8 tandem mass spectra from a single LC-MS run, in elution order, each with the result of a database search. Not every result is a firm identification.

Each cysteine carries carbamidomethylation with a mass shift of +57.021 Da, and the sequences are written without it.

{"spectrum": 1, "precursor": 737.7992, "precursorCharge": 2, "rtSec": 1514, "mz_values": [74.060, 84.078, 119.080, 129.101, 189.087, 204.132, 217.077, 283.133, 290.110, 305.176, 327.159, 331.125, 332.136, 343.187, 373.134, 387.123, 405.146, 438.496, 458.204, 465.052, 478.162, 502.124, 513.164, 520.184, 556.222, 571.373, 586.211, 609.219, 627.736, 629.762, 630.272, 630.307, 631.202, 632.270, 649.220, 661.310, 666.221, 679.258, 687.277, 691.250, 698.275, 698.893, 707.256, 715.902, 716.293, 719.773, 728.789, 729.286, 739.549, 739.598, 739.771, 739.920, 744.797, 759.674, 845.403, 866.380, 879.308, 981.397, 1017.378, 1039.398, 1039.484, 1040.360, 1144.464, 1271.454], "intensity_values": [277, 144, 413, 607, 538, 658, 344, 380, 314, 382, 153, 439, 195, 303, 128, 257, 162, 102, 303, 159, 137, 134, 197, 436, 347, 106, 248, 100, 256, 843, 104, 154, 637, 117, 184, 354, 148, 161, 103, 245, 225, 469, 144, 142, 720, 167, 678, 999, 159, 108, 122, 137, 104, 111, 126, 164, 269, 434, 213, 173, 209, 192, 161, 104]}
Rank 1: TDNYDGVHDMTGK with a sodium ion in place of a proton (+21.982 Da) (unlocalised), probability 0.90
Ions assigned: 74.060 a1; 129.101 y1-H2O; 189.087 a2; 204.132 y2; 217.077 b2; 305.176 y3; 331.125 b3; 520.184 b9(2+); 609.219 b5; 629.762 y11(2+); 649.220 b6-NH3; 666.221 b6; 687.277 y12(2+); 728.789 prec-H2O(2+); 729.286 prec-NH3(2+); 866.380 y8; 981.397 y9; 1144.464 y10; 1271.454 b11

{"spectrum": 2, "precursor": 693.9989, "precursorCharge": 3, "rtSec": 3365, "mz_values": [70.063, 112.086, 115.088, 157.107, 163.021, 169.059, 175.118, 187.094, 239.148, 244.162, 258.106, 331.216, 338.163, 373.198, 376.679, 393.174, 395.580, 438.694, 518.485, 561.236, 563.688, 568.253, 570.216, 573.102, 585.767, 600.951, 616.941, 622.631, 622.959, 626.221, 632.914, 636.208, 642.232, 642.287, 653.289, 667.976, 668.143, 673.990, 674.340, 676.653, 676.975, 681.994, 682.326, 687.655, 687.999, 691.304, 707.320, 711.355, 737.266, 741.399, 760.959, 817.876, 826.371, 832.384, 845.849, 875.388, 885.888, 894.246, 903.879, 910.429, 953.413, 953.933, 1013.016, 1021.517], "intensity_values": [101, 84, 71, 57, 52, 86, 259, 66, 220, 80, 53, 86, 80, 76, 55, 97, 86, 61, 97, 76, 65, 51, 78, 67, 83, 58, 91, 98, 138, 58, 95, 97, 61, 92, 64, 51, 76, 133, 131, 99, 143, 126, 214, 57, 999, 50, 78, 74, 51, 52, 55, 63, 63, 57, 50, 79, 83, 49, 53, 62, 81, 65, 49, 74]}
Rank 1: VREQVENELAELEGDRR, carrying a calcium ion in place of two protons (+37.947 Da) at an undetermined site, probability 0.40
Ions assigned: 112.086 imm. R-NH3; 157.107 y1-H2O; 175.118 y1; 239.148 b2-NH3; 331.216 y2; 373.198 y6(2+); 568.253 b9(2+); 687.999 prec-H2O(3+); 741.399 b6; 817.876 b14(2+); 875.388 b15(2+); 903.879 y15-H2O(2+); 953.413 b16(2+)

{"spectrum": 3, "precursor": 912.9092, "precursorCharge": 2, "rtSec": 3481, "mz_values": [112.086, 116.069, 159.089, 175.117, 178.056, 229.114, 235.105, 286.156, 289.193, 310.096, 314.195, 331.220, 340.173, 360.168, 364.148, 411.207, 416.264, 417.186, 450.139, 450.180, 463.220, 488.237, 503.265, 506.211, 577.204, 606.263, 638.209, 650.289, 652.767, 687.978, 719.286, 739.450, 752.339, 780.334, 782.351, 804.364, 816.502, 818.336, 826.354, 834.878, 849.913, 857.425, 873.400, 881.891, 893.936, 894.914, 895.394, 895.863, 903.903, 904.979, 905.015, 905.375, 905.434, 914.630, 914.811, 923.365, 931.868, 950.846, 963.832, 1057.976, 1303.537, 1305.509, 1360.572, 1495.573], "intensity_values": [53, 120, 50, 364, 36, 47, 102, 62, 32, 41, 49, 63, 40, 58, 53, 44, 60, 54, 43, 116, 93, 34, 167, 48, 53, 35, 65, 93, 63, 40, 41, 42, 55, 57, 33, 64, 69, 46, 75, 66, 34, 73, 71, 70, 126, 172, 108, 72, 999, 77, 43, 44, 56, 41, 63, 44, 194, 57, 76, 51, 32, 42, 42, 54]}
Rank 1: EQVENELAELEGDRR + a calcium ion in place of two protons (+37.947 Da) (site open), probability 0.25
Ions assigned: 112.086 imm. R-NH3; 175.117 y1; 314.195 y2-NH3; 331.220 y2; 503.265 y4; 638.209 b5; 857.425 y7-NH3; 903.903 prec-H2O(2+); 1305.509 b11-NH3

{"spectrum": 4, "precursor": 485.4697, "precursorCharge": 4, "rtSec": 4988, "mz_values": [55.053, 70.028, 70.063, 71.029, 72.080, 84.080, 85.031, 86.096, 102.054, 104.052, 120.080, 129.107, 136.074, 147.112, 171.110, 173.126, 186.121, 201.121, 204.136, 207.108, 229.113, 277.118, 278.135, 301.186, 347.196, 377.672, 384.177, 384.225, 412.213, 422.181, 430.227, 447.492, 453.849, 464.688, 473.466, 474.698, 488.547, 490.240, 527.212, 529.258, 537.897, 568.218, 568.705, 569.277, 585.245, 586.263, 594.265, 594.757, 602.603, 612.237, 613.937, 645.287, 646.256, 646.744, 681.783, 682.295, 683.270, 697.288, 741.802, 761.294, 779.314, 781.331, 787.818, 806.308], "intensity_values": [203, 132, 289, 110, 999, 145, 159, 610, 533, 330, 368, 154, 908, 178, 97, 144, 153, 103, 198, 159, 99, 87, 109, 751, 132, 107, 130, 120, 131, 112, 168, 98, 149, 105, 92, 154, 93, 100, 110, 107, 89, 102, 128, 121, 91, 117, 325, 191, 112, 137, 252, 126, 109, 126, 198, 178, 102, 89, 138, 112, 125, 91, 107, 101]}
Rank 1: VTEQM[+15.9949]YDTLINFEPGK and a calcium ion in place of two protons (+37.947 Da), position not fixed by the fragments, probability 0.40
Ions assigned: 70.063 imm. P; 72.080 imm. V; 84.080 imm. K-NH3; 86.096 imm. L/I; 102.054 imm. E; 104.052 imm. M; 120.080 imm. F; 136.074 imm. Y; 147.112 y1; 173.126 a2; 186.121 y2-H2O; 201.121 b2; 204.136 y2; 207.108 y4-NH3(2+); 277.118 internal-FE; 301.186 y3; 412.213 y4-H2O; 430.227 y4; 586.263 y10(2+)

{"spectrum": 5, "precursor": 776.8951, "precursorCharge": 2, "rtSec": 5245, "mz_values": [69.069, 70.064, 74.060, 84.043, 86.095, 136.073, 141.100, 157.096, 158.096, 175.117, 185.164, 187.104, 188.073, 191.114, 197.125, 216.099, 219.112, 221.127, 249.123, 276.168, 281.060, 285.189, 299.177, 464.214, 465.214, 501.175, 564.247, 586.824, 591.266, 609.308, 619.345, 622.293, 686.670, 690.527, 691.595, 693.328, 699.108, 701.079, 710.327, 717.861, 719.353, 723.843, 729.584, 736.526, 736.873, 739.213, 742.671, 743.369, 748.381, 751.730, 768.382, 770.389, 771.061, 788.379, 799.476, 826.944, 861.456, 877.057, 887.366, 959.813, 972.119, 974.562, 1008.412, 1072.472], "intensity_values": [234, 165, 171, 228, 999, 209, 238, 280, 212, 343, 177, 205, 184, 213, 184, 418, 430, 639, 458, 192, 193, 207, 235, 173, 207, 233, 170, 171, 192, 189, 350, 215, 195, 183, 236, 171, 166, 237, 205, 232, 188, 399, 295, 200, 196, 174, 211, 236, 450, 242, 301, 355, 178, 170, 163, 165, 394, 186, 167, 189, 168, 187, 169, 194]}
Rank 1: TFNTDLLQ[+0.9840]TLETR, probability 0.99
PTMs: deamidation on Q8; Molecular formula: C67H109N17O25; Theoretical neutral mass: 1551.7781 Da; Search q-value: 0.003
Ions assigned: 74.060 a1; 84.043 imm. E-H2O; 86.095 imm. L/I; 175.117 y1; 221.127 a2; 249.123 b2; 276.168 y2; 464.214 b4; 619.345 y5; 717.861 y12-NH3(2+); 748.381 y6; 768.382 prec-NH3(2+); 788.379 b7-NH3; 861.456 y7; 974.562 y8

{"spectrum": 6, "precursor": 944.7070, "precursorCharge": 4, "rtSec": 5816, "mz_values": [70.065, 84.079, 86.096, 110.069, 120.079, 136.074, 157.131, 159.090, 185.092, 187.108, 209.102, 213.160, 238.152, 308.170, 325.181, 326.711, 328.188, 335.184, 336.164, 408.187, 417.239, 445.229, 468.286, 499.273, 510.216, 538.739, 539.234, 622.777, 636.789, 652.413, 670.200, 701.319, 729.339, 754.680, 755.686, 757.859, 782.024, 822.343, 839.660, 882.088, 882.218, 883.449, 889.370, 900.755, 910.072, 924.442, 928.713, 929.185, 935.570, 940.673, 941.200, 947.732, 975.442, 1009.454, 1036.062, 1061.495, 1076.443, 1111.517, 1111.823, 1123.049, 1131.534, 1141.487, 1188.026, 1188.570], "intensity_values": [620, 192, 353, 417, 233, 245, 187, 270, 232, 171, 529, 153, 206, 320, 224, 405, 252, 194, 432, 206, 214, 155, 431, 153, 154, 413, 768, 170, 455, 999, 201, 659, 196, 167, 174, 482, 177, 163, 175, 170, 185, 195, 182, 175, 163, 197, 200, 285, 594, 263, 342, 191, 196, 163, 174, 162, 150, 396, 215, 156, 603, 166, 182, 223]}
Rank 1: HAVHPGESM[+15.9949]GGPVELPQVWAFSADDGDPSVPGPILR with a potassium ion in place of a proton (+37.956 Da); the site is not settled, probability 0.40
Ions assigned: 70.065 imm. P; 86.096 imm. L/I; 110.069 imm. H; 120.079 imm. F; 159.090 imm. W; 185.092 internal-PS; 187.108 internal-SV; 209.102 b2; 308.170 b3; 326.711 y6(2+); 408.187 b8(2+); 445.229 b4; 468.286 y9(2+); 510.216 b10(2+); 538.739 b11(2+); 636.789 b13(2+); 652.413 y6; 701.319 b14(2+); 757.859 b15(2+); 935.570 y9; 947.732 b27(3+); 1076.443 b11; 1131.534 y21(2+)

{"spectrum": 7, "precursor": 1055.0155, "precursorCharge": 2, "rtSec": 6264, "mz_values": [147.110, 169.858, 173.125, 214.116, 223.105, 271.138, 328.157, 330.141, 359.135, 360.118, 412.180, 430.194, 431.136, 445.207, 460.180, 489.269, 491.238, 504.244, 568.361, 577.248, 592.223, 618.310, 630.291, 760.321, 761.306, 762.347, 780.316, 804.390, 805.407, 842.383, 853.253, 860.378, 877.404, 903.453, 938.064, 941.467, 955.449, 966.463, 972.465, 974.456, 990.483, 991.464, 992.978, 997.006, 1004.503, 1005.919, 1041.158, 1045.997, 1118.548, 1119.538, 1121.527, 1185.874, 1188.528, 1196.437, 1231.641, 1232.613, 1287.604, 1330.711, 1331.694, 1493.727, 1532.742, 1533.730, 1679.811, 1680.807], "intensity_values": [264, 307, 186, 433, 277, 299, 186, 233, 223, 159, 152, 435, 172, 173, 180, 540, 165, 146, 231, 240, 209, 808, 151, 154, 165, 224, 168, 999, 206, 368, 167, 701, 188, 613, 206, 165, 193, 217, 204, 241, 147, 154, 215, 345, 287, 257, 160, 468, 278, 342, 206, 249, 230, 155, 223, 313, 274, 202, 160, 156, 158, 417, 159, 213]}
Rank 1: VNNTFDSVLN[+0.9840]TVWEDNLK, probability 0.55 / VNN[+0.9840]TFDSVLNTVWEDNLK, probability 0.25
Ions assigned for the first candidate: 147.110 y1; 214.116 b2; 328.157 b3; 330.141 internal-NNT; 412.180 b4-NH3; 489.269 y4; 618.310 y5; 760.321 b7-H2O; 761.306 b7-NH3; 804.390 y6; 860.378 b8-NH3; 877.404 b8; 903.453 y7; 972.465 b9-H2O; 990.483 b9; 1004.503 y8; 1045.997 prec-H2O(2+); 1119.538 y9; 1232.613 y10; 1287.604 b12-H2O; 1331.694 y11; 1533.730 y13; 1680.807 y14

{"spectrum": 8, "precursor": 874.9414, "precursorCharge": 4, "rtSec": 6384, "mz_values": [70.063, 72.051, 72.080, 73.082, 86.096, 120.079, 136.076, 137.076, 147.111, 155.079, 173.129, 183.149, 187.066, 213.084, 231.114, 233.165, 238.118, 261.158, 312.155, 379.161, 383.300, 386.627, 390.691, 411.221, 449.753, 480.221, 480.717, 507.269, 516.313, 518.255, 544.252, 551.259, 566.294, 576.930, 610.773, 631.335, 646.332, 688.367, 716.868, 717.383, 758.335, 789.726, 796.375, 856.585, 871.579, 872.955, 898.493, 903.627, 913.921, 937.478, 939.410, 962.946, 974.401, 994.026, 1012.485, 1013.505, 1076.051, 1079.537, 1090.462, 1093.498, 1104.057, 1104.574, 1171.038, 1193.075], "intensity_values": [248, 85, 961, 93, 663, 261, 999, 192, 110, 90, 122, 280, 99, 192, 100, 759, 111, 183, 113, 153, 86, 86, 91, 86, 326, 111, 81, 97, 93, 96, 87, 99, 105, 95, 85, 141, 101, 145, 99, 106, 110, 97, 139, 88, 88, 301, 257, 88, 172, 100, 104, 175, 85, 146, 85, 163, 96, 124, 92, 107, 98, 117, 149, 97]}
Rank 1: FIPGTLTNPDYAGYIEPDVVVVTDPIGDAQAVK with a sodium ion in place of a proton (+21.982 Da) (unlocalised), probability 0.40
Ions assigned: 70.063 imm. P; 72.080 imm. V; 73.082 imm. V isotope; 86.096 imm. L/I; 120.079 imm. F; 136.076 imm. Y; 147.111 y1; 213.084 internal-PD; 233.165 a2; 261.158 b2; 449.753 y9(2+); 507.269 y10(2+); 516.313 y5; 631.335 y6; 688.367 y7; 872.955 y17(2+); 898.493 y9; 937.478 y18(2+); 994.026 y19(2+); 1104.057 y21(2+)

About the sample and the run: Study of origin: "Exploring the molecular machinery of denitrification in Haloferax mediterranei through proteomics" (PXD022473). The biological material was derived from Haloferax mediterranei ATCC 33500. The study characterises the membrane proteome of the haloarchaeon Haloferax mediterranei grown anaerobically with nitrate (denitrifying conditions). Membranes were solubilised with Triton X-100 into micelles, which were enriched for denitrification enzymes by two anion-exchange chromatography steps, and the crude extract and eluates were analysed by LC-MS/MS. Experimental condition: strain: R-4 (ATCC 33500); material: membrane fraction (detergent micelles); genotype: wild type; treatment: anaerobic with 50 mM nitrate (denitrifying); time: 6 days anaerobic incubation; medium: 20% salt water with 0.5% yeast extract; extract: Triton X-100 solubilised membrane proteins; method: reversed-phase peptide LC, positive ESI QTOF, Auto MS/MS. Protease for the digest: trypsin. Fragmentation mode: CID.